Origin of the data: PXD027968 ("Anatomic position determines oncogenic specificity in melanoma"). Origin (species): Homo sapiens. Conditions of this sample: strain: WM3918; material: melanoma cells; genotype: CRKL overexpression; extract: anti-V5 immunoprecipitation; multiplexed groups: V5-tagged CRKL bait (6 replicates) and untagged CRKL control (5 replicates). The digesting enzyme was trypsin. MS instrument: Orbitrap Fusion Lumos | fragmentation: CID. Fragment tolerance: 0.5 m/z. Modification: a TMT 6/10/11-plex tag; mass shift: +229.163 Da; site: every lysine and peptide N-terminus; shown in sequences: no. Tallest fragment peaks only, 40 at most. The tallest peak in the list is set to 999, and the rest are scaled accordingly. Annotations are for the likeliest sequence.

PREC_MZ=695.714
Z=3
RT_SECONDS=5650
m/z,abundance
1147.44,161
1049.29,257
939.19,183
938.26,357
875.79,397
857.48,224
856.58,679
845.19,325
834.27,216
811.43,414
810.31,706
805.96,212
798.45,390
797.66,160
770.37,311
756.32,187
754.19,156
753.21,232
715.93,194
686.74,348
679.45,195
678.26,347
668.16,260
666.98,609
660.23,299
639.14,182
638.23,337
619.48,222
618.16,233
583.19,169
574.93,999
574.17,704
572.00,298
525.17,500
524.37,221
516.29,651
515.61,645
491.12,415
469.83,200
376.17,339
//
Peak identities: {"810.31": "y5", "574.17": "b8^2+", "515.61": "b7-H2O^2+", "666.98": "b10^2+", "525.17": "b7^2+", "491.12": "y2", "811.43": "y5 iso1", "938.26": "y6", "376.17": "y1", "638.23": "y3", "753.21": "y4", "834.27": "b5", "469.83": "y6^2+", "939.19": "y6 iso1", "639.14": "y3 iso1", "1147.44": "b8", "797.66": "b12^2+"}
Sequences that fit:
* NDIYVTLVQGDFDK (prob. 0.99)
Mods: only the fixed ones | Calculated mass: 2084.1196 Da | Residues whose order the peaks leave open: N1-V5, T6-L7